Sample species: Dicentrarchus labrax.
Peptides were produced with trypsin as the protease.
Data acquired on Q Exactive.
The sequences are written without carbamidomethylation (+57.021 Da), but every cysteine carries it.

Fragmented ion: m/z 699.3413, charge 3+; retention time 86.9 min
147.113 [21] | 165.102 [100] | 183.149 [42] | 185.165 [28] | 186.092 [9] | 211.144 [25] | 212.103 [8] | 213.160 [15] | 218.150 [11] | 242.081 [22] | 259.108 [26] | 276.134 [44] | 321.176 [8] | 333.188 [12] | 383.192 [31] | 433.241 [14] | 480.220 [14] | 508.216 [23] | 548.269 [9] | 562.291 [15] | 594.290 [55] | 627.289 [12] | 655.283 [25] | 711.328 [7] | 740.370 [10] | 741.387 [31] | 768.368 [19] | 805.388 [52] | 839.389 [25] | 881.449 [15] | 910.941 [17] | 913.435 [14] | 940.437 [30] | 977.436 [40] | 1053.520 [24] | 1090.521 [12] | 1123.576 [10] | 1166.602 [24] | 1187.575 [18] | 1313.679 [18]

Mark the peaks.
147.113 = y(1), 218.150 = y(2), 433.241 = y(4), 548.269 = y(5), 711.328 = y(6), 839.389 = y(8), 940.437 = y(9), 1053.520 = y(10), 1166.602 = y(11), 1313.679 = y(12), 910.941 = y(17) 2+, 276.134 = b(2), 259.108 = b(2)-NH3, 508.216 = internal PTDGH, 655.283 = internal PTDGHF

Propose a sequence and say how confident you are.
FQPTDGHFLLTGAYDNTAK, probability 0.99

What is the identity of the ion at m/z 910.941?
That's y(17) 2+ at m/z 910.941, in other words the last 17 residues (PTDGHFLLTGAYDNTAK), charge 2+.

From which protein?
Pre-mRNA processing factor 4 (PRP4)-like domain-containing protein (prpf4, A0A8P4JYP7), residues 452 to 470.

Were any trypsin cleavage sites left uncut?
No missed sites.